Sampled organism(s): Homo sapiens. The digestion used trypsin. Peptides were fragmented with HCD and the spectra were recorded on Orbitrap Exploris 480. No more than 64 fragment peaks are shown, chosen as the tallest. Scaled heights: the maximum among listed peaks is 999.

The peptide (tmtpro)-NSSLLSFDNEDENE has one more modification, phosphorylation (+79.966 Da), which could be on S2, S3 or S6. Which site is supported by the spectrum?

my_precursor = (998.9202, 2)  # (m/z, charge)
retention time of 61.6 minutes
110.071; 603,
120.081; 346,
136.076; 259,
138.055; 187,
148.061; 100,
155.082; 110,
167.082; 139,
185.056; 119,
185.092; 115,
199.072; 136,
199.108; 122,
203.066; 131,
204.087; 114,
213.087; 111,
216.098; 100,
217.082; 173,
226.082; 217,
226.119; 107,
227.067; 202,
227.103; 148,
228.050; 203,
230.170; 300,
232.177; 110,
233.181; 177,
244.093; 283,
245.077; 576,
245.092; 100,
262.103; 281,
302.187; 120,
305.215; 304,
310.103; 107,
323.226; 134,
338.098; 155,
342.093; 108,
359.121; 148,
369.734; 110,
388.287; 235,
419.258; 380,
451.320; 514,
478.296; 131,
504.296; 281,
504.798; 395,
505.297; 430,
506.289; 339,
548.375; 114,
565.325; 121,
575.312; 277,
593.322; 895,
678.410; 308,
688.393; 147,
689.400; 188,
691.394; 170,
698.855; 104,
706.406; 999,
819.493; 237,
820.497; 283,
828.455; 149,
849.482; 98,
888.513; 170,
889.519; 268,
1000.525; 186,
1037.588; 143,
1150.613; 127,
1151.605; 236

Checked against b3 at 593.322, b4 at 706.406 and b5 at 819.493: S6 fits, no fit for S3. Ion evidence (b2 at 506.289, b3 at 593.322 and b4 at 706.406) fits S6, not S2. The modification is placed on S6, which gives (tmtpro)-NSSLLS(ph)FDNEDENE.

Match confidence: 99%
Peak identities: y1 = 148.06 | y2 = 262.10 | b1 = 419.26 | b2 = 506.29 | b3 = 593.32 | b4 = 706.41 | b5 = 819.49 | y2-18 = 244.09 | y2-17 = 245.08 | b3-18 = 575.31 | b4-18 = 688.39 | b6-98 = 888.51 | b8-98 = 1150.61 | a2 = 478.30 | a3 = 565.33 | a4 = 678.41 | DNE internal = 359.12 | imm. F = 120.08 | tag ion = 305.22